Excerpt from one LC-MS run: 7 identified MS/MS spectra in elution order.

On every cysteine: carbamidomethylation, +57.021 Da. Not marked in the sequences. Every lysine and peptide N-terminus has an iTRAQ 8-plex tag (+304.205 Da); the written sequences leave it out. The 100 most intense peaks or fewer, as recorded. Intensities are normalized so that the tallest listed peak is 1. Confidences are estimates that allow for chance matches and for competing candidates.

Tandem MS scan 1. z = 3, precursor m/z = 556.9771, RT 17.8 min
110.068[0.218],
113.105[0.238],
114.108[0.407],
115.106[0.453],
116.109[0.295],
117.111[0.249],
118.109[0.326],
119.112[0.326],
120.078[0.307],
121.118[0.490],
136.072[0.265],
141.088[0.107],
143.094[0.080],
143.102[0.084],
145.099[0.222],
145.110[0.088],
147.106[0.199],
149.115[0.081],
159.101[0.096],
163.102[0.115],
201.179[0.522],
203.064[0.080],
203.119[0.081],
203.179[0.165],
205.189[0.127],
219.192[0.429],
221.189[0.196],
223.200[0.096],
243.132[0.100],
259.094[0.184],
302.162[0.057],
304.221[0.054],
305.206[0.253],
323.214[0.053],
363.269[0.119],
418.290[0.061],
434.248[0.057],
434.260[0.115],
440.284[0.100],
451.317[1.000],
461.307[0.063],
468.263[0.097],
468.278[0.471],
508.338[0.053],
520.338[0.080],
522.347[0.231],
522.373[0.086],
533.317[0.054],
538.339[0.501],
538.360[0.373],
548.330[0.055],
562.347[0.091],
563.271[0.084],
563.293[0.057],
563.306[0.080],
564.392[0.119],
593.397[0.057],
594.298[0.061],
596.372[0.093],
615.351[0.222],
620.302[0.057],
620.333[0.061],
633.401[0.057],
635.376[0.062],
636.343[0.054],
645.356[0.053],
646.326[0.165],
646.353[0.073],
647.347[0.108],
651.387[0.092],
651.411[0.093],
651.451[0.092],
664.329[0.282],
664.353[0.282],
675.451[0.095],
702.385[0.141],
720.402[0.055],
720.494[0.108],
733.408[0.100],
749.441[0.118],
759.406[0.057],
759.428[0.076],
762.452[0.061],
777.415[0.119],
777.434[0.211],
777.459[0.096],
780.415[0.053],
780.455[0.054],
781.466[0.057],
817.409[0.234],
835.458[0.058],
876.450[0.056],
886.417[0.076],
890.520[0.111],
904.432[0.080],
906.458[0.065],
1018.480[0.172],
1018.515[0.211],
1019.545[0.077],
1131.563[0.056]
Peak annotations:
y1	451.317
y2	538.360
b1	468.278
b2	615.351
b3	702.385
b4	817.409
b5	904.432
b6	1018.480
b7	1131.563
y2-H2O	520.338
b5-H2O	886.417
a1	440.284
a5	876.450
tag reporter	113.105
tag reporter	114.108
tag reporter	115.106
tag reporter	116.109
tag reporter	117.111
tag reporter	118.109
tag reporter	119.112
tag reporter	121.118
Candidate: YFSDSNLSK
Chance of being right: 99%
Molecular formula: C61[13C]14H117N17[15N]2O23
Calculated mass: 1667.8980 Da
Error: +6.9 ppm
Bond coverage: 8 of 8
Residues the ladder does not order: none

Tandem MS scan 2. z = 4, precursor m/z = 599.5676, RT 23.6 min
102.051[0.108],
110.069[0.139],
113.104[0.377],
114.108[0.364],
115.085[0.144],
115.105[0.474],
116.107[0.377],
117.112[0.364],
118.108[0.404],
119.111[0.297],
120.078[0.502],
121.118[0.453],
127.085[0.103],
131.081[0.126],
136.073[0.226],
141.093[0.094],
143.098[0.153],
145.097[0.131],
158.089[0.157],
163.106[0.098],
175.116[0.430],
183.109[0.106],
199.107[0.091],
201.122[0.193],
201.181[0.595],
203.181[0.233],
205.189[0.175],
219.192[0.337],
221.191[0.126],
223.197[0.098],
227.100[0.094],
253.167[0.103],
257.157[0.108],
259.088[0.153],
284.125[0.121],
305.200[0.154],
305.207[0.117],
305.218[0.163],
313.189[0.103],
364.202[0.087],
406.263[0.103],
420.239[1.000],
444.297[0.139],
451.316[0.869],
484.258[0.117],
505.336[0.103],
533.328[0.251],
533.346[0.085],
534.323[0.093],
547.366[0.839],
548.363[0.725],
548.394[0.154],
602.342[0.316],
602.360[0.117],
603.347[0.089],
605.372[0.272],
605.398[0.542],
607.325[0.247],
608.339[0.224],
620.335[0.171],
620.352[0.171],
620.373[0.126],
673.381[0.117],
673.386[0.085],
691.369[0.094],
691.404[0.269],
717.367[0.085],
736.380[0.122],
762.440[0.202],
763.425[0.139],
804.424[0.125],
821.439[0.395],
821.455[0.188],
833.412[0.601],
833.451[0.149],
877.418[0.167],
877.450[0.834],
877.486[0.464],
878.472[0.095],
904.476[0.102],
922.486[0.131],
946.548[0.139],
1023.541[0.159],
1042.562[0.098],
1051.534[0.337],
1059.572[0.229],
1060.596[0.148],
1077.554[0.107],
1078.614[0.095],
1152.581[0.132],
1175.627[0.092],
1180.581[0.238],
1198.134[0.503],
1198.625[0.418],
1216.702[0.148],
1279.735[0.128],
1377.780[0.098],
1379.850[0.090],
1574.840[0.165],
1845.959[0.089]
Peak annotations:
y1	175.116
y5	607.325
y7	833.412
y10(2+)	608.339
y13	1574.840
b5	821.439
b6	922.486
b7	1051.534
b8	1180.581
b14	1845.959
y2-NH3	257.157
b3-NH3	602.360
b5-NH3	804.424
b6-H2O	904.476
a7	1023.541
a8	1152.581
tag reporter	113.104
tag reporter	114.108
tag reporter	115.105
tag reporter	116.107
tag reporter	117.112
tag reporter	118.108
tag reporter	119.111
tag reporter	121.118
Candidate: RGTSDTEELRLPEGFEVR
Chance of being right: 90%
Molecular formula: C95[13C]7H167N30[15N]O35
Calculated mass: 2394.2446 Da
Error: -1.4 ppm
Bond coverage: 8 of 17
Residues the ladder does not order: R1-D5, L9-L11, P12-E13, F15-V17

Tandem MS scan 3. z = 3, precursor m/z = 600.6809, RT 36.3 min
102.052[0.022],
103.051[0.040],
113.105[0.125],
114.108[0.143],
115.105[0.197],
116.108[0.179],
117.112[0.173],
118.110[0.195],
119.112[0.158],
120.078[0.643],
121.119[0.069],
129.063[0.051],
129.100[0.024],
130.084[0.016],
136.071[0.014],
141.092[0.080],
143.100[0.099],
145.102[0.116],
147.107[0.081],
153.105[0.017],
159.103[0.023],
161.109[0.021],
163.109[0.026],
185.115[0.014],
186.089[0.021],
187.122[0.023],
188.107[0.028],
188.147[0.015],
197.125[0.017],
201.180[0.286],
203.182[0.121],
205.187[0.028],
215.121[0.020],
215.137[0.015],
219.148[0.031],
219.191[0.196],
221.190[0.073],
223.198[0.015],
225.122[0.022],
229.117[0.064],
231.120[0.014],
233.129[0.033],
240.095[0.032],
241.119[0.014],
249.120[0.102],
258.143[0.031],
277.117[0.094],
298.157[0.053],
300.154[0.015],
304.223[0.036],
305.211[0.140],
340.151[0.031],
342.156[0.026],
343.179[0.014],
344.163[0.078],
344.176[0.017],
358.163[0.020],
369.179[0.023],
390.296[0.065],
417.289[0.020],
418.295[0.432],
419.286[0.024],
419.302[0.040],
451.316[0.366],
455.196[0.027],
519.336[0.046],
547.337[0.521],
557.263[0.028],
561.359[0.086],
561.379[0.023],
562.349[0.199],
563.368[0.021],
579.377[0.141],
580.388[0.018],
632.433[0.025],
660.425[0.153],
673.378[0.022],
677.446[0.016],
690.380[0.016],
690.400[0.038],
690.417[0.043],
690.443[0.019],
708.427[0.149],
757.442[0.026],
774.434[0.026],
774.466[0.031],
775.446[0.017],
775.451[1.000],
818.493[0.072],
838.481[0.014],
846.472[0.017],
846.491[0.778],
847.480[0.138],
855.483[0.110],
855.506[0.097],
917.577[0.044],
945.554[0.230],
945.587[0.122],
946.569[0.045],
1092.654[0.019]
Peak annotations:
y1	451.316
y2	579.377
y3	708.427
y4	855.483
b1	418.295
b2	547.337
b3	660.425
b4	775.451
b5	846.491
b6	945.554
y2-NH3	562.349
y3-H2O	690.417
b4-H2O	757.442
a1	390.296
a2	519.336
a3	632.433
a5	818.493
int. LD	229.117
int. FE	277.117
int. LDA	300.154
int. ELD-H2O	340.151
int. ELD	358.163
intact tag	305.211
tag reporter	113.105
tag reporter	114.108
tag reporter	115.105
tag reporter	116.108
tag reporter	117.112
tag reporter	118.110
tag reporter	119.112
tag reporter	121.119
b1 M+1	419.302
Candidate: LELDAVFEQK
Chance of being right: 99%
Molecular formula: C68[13C]14H134N18[15N]2O24
Calculated mass: 1799.0290 Da
Error: -4.5 ppm
Bond coverage: 9 of 9
Residues the ladder does not order: none

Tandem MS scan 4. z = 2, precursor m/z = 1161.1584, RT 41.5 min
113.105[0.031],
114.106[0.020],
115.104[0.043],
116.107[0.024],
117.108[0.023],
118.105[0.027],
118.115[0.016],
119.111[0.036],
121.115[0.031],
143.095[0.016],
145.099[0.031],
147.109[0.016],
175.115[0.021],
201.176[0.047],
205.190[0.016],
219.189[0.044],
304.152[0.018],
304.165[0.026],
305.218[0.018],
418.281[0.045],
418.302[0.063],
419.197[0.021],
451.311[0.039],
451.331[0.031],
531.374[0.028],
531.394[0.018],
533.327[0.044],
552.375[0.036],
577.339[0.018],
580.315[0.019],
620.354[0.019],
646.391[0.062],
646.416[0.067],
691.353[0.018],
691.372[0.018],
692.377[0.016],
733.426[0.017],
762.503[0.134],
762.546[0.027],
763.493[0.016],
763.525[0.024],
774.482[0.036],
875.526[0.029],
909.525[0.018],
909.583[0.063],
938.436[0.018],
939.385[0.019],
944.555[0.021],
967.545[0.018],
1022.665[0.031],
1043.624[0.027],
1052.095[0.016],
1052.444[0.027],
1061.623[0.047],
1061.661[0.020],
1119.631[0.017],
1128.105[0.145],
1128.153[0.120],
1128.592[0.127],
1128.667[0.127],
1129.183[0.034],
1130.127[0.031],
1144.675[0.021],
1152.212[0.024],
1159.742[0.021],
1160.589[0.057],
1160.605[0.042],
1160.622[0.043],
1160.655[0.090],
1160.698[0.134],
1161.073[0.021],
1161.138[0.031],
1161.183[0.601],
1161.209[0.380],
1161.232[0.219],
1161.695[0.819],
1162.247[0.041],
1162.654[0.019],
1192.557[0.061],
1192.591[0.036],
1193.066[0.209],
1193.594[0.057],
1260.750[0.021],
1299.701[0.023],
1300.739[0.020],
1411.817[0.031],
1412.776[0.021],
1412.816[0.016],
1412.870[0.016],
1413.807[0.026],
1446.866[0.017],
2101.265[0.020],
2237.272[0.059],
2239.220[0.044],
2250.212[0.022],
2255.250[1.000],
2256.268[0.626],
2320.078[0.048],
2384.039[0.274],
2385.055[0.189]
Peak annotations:
y1	451.311
y2	552.375
y4	762.503
y5	909.583
y6	1022.665
y8	1260.750
y10	1446.866
b1	418.302
b2	531.374
b3	646.416
b4	774.482
b5	875.526
b7	1061.623
b9	1299.701
b6-H2O	944.555
b7-H2O	1043.624
b8-H2O	1144.675
precursor-H2O(2+)	1152.212
tag reporter	113.105
tag reporter	114.106
tag reporter	115.104
tag reporter	116.107
tag reporter	117.108
tag reporter	118.105
tag reporter	118.115
tag reporter	119.111
tag reporter	121.115
Candidate: LLDQTSVTHLFPITK
Chance of being right: 99%
Molecular formula: C93[13C]14H177N25[15N]2O29
Calculated mass: 2320.3616 Da
Error: -25.6 ppm
Bond coverage: 11 of 14
Protein match: Proteasome subunit alpha type (Ahy_A01g004655, A0A445ANY1)
Protein's organism: Arachis hypogaea
Residues the ladder does not order: S6-V7, T8-H9, P12-I13

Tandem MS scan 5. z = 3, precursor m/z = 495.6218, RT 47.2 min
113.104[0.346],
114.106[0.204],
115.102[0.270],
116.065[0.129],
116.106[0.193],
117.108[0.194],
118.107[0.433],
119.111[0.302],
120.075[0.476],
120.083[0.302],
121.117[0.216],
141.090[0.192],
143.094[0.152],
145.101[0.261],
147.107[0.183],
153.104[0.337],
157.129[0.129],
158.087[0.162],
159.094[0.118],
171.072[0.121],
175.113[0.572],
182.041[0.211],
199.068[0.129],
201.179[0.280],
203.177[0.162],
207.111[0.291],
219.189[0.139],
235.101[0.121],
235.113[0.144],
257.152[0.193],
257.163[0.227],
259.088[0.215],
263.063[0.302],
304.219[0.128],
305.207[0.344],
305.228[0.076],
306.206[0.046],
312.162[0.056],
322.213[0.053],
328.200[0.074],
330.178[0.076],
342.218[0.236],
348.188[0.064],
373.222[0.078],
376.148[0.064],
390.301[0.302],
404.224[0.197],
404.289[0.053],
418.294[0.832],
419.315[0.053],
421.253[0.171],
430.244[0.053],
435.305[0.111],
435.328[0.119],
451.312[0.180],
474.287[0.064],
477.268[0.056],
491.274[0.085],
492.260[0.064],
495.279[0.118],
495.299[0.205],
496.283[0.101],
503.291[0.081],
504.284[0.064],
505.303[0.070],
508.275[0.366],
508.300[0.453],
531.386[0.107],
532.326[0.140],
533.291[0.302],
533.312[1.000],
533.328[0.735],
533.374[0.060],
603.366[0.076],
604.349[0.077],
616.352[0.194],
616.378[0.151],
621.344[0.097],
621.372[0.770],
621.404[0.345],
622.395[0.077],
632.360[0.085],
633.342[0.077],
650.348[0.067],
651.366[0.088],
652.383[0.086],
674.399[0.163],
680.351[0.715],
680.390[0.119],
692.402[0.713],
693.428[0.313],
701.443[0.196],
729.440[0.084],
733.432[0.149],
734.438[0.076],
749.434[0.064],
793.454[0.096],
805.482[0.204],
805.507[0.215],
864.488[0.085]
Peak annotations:
y3	421.253
y4	508.275
y5	621.372
y6	692.402
y7	805.482
b1	418.294
b2	533.328
b3	680.351
b4	793.454
b5	864.488
y2-NH3	257.163
y3-NH3	404.224
y5-H2O	603.366
y5-NH3	604.349
y6-H2O	674.399
b4-CH4SO	729.440
a1	390.301
precursor-CH4SO(3+)	474.287
int. LSF-H2O	330.178
int. LSF	348.188
tag reporter	113.104
tag reporter	114.106
tag reporter	115.102
tag reporter	116.106
tag reporter	117.108
tag reporter	118.107
tag reporter	119.111
tag reporter	121.117
Candidate: IDM[Oxidation]IALSFVR
Chance of being right: 99%
Molecular formula: C60[13C]7H113N16[15N]O18S
Calculated mass: 1483.8375 Da
Error: +4.1 ppm
Bond coverage: 7 of 9
Residues the ladder does not order: F8-R10

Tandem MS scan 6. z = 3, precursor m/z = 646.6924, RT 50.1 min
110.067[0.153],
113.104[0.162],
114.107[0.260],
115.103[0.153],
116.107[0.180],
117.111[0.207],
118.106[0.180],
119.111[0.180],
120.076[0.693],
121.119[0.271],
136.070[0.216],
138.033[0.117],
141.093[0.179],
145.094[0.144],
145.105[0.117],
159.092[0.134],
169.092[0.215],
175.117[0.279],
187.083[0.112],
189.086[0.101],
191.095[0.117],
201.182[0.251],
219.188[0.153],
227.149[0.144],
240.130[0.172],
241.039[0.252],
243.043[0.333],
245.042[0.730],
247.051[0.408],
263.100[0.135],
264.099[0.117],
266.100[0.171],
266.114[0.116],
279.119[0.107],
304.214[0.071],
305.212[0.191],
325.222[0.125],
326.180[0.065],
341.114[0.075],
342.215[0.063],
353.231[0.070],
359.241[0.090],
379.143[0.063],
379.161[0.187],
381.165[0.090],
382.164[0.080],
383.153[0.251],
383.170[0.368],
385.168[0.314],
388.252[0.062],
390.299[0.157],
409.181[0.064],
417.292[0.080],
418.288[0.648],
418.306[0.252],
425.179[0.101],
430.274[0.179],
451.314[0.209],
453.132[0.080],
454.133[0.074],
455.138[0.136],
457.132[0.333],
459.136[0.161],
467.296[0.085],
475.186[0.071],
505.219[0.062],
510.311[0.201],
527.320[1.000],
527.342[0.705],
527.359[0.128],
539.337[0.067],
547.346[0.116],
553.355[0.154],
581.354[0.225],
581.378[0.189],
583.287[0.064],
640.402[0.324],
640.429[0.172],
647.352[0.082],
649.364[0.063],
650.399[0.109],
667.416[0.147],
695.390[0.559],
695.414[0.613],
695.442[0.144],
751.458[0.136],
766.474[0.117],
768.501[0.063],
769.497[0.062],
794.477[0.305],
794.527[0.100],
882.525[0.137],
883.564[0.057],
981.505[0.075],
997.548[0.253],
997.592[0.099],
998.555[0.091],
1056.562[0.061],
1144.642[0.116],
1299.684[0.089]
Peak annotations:
y1	175.117
y3	359.241
y4	430.274
y5	527.320
y6	640.402
y8	882.525
y9	997.548
b1	418.288
b2	581.354
b3	695.414
b4	794.477
b6	1056.562
y3-NH3	342.215
y5-NH3	510.311
y7-NH3	751.458
a1	390.299
a2	553.355
a3	667.416
a4	766.474
intact tag	305.212
tag reporter	113.104
tag reporter	114.107
tag reporter	115.103
tag reporter	116.107
tag reporter	117.111
tag reporter	118.106
tag reporter	119.111
tag reporter	121.119
y9 M+1	998.555
Candidate: IYNVFDNQLPAALR
Chance of being right: 99%
Molecular formula: C82[13C]7H140N23[15N]O24
Calculated mass: 1937.0678 Da
Error: -6.4 ppm
Bond coverage: 11 of 13
Residues the ladder does not order: N7-Q8, A12-L13

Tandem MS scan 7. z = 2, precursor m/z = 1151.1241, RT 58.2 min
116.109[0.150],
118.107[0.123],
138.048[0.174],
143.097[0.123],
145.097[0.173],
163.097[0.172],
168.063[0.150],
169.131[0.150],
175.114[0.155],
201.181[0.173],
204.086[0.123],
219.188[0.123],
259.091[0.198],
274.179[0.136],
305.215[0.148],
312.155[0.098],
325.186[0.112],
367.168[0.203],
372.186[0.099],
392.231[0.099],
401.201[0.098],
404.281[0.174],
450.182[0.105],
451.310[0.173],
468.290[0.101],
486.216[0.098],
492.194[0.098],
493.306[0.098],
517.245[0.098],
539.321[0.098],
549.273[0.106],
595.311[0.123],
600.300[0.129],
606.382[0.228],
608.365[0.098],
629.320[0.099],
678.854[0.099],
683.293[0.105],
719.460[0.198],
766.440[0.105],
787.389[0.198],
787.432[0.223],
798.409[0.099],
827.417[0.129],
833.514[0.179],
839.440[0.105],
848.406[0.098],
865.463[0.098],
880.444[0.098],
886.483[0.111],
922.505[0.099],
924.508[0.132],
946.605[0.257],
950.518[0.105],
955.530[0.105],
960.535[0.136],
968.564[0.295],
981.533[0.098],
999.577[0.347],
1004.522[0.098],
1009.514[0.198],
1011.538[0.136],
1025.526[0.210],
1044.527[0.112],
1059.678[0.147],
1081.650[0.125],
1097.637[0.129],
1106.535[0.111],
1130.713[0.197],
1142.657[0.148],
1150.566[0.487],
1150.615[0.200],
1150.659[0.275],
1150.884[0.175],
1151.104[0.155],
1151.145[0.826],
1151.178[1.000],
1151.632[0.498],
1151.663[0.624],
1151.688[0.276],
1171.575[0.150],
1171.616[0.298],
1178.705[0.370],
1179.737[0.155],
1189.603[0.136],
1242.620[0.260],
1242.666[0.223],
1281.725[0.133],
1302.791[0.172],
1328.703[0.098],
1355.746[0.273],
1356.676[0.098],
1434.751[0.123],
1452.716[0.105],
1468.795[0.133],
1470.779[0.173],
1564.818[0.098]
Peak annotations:
y7	787.389
y11	1171.575
y12	1242.620
y14	1468.795
y18(2+)	955.530
b3	606.382
b4	719.460
b5	833.514
b6	946.605
b7	1059.678
b8	1130.713
y9-H2O	981.533
y10-NH3(2+)	549.273
y15-H2O	1564.818
precursor-NH3(2+)	1142.657
precursor(2+)	1151.145
intact tag	305.215
tag reporter	116.109
tag reporter	118.107
Candidate: STLLNLLAGDLVPTEGEVR
Chance of being right: 90%
Molecular formula: C94[13C]7H173N26[15N]O33
Calculated mass: 2300.2894 Da
Error: -24.2 ppm
Bond coverage: 8 of 18
Residues the ladder does not order: T2-L3, G9-V12, P13-R19

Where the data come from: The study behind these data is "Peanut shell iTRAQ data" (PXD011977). In terms of species, the sample is from Arachis hypogaea. Sample details: run type: fraction series; material: shell; extract: high-pH reversed-phase peptide fraction; itraq channels: mixed treatment conditions. The protein sample was treated with trypsin for digestion. Data were collected on TripleTOF 5600.